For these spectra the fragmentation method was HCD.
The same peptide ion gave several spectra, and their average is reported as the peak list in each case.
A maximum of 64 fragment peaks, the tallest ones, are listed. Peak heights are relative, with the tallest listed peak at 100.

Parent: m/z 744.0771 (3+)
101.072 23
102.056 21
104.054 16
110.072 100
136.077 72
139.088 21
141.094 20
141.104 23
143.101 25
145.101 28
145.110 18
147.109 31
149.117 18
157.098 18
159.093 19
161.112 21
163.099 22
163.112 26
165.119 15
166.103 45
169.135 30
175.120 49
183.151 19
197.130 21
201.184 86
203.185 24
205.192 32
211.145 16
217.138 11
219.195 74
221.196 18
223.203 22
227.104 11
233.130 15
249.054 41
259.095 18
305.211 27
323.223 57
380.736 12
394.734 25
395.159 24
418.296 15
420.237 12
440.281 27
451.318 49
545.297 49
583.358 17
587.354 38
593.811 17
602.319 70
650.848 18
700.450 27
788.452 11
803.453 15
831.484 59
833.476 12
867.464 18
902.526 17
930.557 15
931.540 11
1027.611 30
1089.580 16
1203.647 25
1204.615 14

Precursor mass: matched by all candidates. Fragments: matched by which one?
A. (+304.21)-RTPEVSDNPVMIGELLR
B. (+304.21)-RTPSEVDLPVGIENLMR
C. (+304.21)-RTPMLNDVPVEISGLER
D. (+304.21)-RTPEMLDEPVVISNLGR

A fits best. Matched b and y fragment ions: 13 for A, 4 for B, 3 for C and 3 for D.

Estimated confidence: 99%
Annotated peaks:
b(8)²⁺	602.32
y(7)	831.48
y(1)	175.12
b(7)²⁺	545.30
y(5)	587.35
y(9)	1027.61
y(6)	700.45
tag ion	305.21
b(8)	1203.65
b(4)²⁺	394.73
Imm-E	102.06
b(9)²⁺	650.85
b(8)-NH3²⁺	593.81
Imm-M	104.05
b(7)	1089.58
y(8)	930.56
b(4)	788.45